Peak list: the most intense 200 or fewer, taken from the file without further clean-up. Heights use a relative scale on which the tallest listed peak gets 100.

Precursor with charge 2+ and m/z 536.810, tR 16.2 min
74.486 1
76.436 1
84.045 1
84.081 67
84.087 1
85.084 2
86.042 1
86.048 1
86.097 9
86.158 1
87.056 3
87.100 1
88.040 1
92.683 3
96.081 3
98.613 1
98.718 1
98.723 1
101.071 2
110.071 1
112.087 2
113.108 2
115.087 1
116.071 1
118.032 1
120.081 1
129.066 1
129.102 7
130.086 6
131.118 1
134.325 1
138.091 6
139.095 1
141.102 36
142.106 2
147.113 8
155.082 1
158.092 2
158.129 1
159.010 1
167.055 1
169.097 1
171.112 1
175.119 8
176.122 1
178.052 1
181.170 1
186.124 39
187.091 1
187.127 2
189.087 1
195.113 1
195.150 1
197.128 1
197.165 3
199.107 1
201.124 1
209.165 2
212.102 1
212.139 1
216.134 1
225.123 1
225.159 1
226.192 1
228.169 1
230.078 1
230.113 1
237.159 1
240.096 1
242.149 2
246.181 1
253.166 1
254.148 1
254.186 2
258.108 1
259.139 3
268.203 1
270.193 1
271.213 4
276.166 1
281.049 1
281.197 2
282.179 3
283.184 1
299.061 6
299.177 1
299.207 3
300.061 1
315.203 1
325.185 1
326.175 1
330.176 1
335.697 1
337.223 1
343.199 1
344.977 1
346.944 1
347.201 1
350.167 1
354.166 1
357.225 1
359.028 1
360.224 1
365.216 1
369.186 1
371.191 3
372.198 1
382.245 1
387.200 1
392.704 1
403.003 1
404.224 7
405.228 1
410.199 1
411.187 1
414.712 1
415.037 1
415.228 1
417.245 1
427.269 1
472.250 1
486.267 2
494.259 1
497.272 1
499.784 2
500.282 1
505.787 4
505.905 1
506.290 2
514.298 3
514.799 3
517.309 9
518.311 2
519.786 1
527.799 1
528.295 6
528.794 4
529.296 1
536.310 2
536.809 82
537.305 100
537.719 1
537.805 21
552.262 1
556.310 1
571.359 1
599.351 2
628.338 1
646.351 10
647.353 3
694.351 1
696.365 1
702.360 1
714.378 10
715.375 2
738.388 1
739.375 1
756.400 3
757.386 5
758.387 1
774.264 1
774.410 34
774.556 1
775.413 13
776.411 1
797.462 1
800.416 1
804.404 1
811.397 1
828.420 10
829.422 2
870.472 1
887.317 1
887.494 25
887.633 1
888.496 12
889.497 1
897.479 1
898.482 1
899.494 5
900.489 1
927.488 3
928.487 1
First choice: K[Carbamidomethyl]LQELGATR, 55%; or [Carbamidomethyl]-KLQELGATR, 30%
Same sequence; the site is what is uncertain.
Observed mass: 1071.605 Da
Peak annotations (first sequence):
mz,ion
536.809,prec^2
774.410,y7
887.494,y8
775.413,y7 M+1
888.496,y8 M+1
646.351,y6
86.097,Imm-L/I
517.309,y5
175.119,y1
404.224,y4
528.295,prec-NH3^2
757.386,y7-NH3
528.794,prec-NH3^2 M+1
271.213,a2
299.207,b2
371.191,internal-LQE
756.400,y7-H2O
282.179,b2-NH3
647.353,y6 M+1
259.139,y2-NH3
242.149,internal-LGA
281.197,b2-H2O
518.311,y5 M+1
101.071,Imm-Q
112.087,Imm-R-NH3
158.092,y1-NH3
758.387,y7-NH3 M+1
387.200,y4-NH3
776.411,y7 M+2
347.201,y3
889.497,y8 M+2
176.122,y1 M+1
230.113,internal-GAT
158.129,a1
529.296,prec-NH3^2 M+2
276.166,y2
343.199,internal-LGAT
84.045,Imm-E-H2O
527.799,prec-H2O^2
283.184,b2-NH3 M+1
870.472,y8-NH3
405.228,y4 M+1
372.198,internal-LQE M+1
330.176,y3-NH3
556.310,b4
427.269,b3
87.100,Imm-L/I M+1
212.102,internal-GAT-H2O
628.338,y6-H2O

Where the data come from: Experimental condition: method: data-dependent acquisition. Enzymatic digestion was performed using trypsin. Ion dissociation was performed by HCD.